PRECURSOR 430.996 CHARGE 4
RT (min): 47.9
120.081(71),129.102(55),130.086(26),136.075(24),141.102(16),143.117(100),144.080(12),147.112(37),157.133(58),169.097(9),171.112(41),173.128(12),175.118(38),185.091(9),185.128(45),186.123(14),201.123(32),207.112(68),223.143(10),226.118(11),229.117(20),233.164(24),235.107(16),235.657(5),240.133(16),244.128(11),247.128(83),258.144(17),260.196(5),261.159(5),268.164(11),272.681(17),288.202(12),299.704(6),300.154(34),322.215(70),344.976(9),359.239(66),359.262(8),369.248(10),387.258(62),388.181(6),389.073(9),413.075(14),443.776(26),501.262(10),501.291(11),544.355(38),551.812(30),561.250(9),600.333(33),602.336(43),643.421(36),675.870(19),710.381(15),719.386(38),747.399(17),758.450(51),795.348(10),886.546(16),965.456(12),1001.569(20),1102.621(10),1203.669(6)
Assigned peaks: 175.118 -> y1 +R | 288.202 -> y2 +I | 359.239 -> y3 +A | 544.355 -> y4 +K[+57.0215] | 272.681 -> y4^2 | 643.421 -> y5 +V | 322.215 -> y5^2 | 758.450 -> y6 +D | 886.546 -> y7 +K | 443.776 -> y7^2 | 1001.569 -> y8 +D | 501.291 -> y8^2 | 1102.621 -> y9 +T | 551.812 -> y9^2 | 1203.669 -> y10 +T | 602.336 -> y10^2 | 675.870 -> y11^2 +F | 719.386 -> y12^2 +S | 171.112 -> b2 +IG | 710.381 -> y12-H2O^2 | 143.117 -> a2 | 157.133 -> int AI-CO | 173.128 -> int LS-CO | 185.128 -> int AI | 201.123 -> int LS | 207.112 -> int SF-CO | 235.107 -> int SF | 240.133 -> int GLS-H2O | 244.128 -> int DK | 258.144 -> int GLS | 120.081 -> imm(F)
Peptide candidates:
1) IGLSFTTDKDVK[+57.0215]AIR (confidence 90%)
Cleavages seen: 13 of 14
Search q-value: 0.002
Organism: Saccharomyces cerevisiae

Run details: The analysed material came from Saccharomyces cerevisiae. The study compares the two isoforms of the yeast oligosaccharyltransferase complex, containing either Ost3p or Ost6p, purified from engineered strains that express only one isoform. Mass spectrometry of the purified complexes measured glycosylation site occupancy (after EndoH treatment) and site-specific glycan profiles on the complex glycoproteins Stt3p, Wbp1p and Ost1p. Kinetic assays with synthetic peptides and lipid-linked oligosaccharides were done separately by UPLC. Conditions of this sample: strain: BY4742 derivative; material: purified oligosaccharyltransferase complex; genotype: OST3 complex only (ost6 deletion, OST3 overexpression, OST4-1D4 tag); extract: tryptic peptides, EndoH deglycosylated. enzyme=trypsin. Measured on Q Exactive (HCD).